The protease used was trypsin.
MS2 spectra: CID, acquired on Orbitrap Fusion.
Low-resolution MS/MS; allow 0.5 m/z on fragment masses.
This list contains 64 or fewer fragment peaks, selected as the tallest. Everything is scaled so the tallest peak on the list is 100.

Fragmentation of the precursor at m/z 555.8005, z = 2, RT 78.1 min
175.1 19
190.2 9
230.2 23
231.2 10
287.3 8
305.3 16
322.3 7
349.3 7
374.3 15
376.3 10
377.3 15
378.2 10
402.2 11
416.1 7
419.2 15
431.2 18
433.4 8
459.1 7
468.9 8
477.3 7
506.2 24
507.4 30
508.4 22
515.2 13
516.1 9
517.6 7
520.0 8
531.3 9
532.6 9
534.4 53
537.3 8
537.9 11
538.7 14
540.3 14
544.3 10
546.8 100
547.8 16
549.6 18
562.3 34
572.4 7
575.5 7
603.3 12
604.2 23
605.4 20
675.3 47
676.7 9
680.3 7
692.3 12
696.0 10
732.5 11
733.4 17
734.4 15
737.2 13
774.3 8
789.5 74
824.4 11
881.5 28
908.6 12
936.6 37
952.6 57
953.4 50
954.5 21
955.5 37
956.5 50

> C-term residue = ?
Arginine, symbol R.

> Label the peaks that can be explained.
175.1 is y1, 322.3 is y2, 680.3 is y5, 824.4 is y7, 287.3 is b1, 374.3 is b2, 431.2 is b3, 562.3 is b4, 675.3 is b5, 789.5 is b6, 936.6 is b7, 419.2 is y3-17, 544.3 is b4-18, 546.8 is prec-18^2

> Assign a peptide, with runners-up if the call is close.
(+229.16)-GSGMLNFR
Est. probability: 99%
Other contenders: none in contention

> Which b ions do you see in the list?
b1, b2, b3, b4, b5, b6 and b7.

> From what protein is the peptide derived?
Amino acid transporter (PAPYR_111, A0ABQ8UUV7), residues 215 to 222.

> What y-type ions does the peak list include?
y1, y2, y5 and y7.

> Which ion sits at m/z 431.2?
What appears at m/z 431.2 is b3, namely the first 3 residues (GSG), charge 1+.